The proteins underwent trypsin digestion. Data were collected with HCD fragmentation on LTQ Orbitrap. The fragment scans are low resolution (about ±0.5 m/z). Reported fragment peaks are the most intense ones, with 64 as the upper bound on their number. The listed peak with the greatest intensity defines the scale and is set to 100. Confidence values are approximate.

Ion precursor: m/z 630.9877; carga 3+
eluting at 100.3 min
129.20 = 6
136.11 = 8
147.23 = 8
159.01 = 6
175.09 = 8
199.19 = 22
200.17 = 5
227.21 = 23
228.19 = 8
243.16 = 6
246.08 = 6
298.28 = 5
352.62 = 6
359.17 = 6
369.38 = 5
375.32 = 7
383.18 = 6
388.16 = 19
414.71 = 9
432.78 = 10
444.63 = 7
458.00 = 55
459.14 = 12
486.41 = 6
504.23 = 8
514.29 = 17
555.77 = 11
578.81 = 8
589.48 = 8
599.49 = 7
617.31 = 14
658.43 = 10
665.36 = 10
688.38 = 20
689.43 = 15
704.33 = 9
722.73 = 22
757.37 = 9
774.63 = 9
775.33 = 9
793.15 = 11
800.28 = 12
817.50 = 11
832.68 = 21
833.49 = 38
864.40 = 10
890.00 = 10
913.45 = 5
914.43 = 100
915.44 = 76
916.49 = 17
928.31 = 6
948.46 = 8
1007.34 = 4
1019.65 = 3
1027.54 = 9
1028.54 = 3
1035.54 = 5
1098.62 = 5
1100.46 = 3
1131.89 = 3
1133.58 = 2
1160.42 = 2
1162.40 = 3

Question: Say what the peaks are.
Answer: 175.09 (y1), 375.32 (y3), 504.23 (y4), 617.31 (y5), 688.38 (y6), 817.50 (y7), 914.43 (y8), 458.00 (y8^2+), 1027.54 (y9), 514.29 (y9^2+), 1098.62 (y10), 864.40 (b9), 432.78 (b9^2+), 704.33 (b7-H2O), 775.33 (b8-H2O), 1028.54 (y9 iso1)

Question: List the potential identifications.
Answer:
- M[Oxidation]SAESLSAALPEALEISR: 0.99

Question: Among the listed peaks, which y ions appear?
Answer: y1, y3, y4, y5, y6, y7, y8, y9 and y10.

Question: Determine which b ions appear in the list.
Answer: b9.

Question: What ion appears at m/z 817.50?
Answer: What appears at m/z 817.50 is y7, namely the last 7 residues (EALEISR), charge 1+.

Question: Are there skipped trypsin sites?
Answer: It has none.